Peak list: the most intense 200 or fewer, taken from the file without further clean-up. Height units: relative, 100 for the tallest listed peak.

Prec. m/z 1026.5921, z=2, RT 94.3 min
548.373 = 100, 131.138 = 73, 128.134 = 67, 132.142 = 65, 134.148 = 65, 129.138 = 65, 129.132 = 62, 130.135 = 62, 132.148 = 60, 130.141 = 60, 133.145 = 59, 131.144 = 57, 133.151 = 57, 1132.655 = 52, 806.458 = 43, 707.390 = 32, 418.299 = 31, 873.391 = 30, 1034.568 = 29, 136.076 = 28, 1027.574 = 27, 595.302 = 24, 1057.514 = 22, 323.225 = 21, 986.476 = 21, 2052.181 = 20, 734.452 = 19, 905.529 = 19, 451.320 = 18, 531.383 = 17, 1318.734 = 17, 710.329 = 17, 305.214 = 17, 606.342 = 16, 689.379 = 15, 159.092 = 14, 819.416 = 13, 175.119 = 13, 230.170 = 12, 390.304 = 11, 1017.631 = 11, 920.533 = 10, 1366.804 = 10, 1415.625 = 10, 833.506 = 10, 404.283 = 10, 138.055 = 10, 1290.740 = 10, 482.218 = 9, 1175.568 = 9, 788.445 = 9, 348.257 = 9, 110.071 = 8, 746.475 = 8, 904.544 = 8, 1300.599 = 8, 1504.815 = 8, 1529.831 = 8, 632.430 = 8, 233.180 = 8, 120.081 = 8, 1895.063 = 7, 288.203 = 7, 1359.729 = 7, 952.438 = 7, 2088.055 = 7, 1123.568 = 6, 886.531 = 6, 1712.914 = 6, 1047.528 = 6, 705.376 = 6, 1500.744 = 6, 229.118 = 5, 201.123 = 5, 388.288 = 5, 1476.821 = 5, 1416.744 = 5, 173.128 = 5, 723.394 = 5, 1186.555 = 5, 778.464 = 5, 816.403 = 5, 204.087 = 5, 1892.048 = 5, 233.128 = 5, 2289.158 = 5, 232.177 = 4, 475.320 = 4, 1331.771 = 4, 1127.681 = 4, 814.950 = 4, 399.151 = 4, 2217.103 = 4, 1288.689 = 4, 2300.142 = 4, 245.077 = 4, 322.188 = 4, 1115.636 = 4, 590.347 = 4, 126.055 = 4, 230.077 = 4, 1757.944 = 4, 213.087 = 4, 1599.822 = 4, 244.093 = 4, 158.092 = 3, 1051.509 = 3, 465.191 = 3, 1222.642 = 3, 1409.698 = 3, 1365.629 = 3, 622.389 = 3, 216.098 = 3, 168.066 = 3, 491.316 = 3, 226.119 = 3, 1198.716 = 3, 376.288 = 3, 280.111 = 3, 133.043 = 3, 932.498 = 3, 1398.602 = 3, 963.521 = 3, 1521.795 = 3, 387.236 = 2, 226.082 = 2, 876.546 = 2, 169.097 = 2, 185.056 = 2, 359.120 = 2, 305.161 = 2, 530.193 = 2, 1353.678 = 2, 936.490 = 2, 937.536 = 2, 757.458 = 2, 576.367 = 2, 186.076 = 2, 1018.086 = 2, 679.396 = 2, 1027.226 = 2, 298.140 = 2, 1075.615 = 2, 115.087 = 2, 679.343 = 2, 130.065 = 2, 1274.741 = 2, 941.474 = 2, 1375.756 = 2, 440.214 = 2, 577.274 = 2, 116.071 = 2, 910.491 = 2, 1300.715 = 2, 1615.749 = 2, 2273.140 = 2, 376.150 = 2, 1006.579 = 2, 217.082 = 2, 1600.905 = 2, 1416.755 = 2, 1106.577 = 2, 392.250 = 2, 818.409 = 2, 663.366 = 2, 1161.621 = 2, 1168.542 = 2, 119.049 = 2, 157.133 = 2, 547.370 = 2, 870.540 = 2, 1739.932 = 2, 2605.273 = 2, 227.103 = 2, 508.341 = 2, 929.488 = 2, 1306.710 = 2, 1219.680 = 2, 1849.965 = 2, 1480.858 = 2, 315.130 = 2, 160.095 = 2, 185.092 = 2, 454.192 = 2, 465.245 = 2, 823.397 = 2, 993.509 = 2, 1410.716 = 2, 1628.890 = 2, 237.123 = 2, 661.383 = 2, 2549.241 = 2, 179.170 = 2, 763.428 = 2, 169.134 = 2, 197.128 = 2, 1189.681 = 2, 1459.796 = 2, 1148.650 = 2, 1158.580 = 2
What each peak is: reporter ion = 128.134; reporter ion = 129.132; reporter ion = 129.138; reporter ion = 130.135; reporter ion = 130.141; reporter ion = 131.138; reporter ion = 131.144; reporter ion = 132.142; reporter ion = 132.148; reporter ion = 133.145; reporter ion = 133.151; reporter ion = 134.148; imm W = 159.092; imm W isotope = 160.095; whole tag = 305.214; a1 = 390.304; b1 = 418.299; y1 = 451.320; b2 = 531.383; y2 = 548.373; b3 = 632.430; y3 = 734.452; b4 = 746.475; b5 = 833.506; a6 = 876.546; b6-H2O = 886.531; b6 = 904.544; y4 = 920.533; b7 = 1017.631; precursor-NH3++ = 1018.086; b8-NH3 = 1115.636; b8 = 1132.655; y6 = 1148.650; y7 = 1219.680; a9 = 1290.740; b9-H2O = 1300.715; y8 = 1306.710; b9 = 1318.734; a10 = 1476.821; b10 = 1504.815; y10 = 1521.795; precursor = 2052.181
Sequences that fit:
1) [+304.2071]-IITNSALDWWPK[+304.2071] | 99%
Mods: a TMTpro tag on the N-terminus and a TMTpro tag on K12
Calculated mass: 2051.1701 Da
Precursor mass error: -0.2 ppm
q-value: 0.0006
Protein match: Neurofibromin (Nf1, A0A8I5Y764)
Location: 417-428
Protein's organism: Rattus norvegicus
Precursor neutral mass: 2051.170 Da
Probably co-isolated: [+304.2071]-GIDDNLDEIPDGEMPQVDHLVFMVHGIGPVC[+57.0215]DLR, 4+, precursor 1027.50. Ions: y1 = 175.119; y2 = 288.203; b2 = 475.320; b3 = 590.347; b4 = 705.376; y7 = 816.403; b5 = 819.416; y8 = 929.488; b6 = 932.498; b7 = 1047.528; y10 = 1123.568; y11 = 1222.642; y12 = 1353.678; y13 = 1500.744; y14 = 1599.822; y16 = 1849.965; y20 = 2289.158; y22 = 2549.241

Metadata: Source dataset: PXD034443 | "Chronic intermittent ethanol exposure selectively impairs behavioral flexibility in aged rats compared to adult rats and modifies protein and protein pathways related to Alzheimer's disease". Derived from Rattus norvegicus. Recorded for this sample: material: hippocampus; time: aged (70 weeks old at start); tmt mix: ethanol gavage and water gavage rats; fraction: 19. Cleaved with trypsin. Mass spectrometer used: Q Exactive HF.